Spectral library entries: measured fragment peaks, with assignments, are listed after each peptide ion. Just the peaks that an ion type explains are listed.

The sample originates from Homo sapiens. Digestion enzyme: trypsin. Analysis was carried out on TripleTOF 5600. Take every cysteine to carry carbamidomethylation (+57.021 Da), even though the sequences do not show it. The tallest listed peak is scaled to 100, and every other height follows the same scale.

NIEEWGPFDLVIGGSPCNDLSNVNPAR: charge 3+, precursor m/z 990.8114
200.138 = 39 a2
228.133 = 61 b2
258.091 = 25 internal-PC
343.211 = 100 y3
357.177 = 45 b3
440.223 = 27 y4-NH3
457.247 = 80 y4
473.240 = 32 internal-PFDL
486.223 = 38 b4
556.328 = 36 y5
670.364 = 41 y6
672.304 = 32 b5
678.826 = 75 y12²⁺
729.326 = 45 b6
757.400 = 92 y7
870.466 = 71 y8
985.528 = 59 y9
1088.483 = 27 b9
1099.575 = 41 y10
1259.602 = 27 y11
1356.625 = 85 y12
1443.676 = 25 y13
Estimated confidence: 99%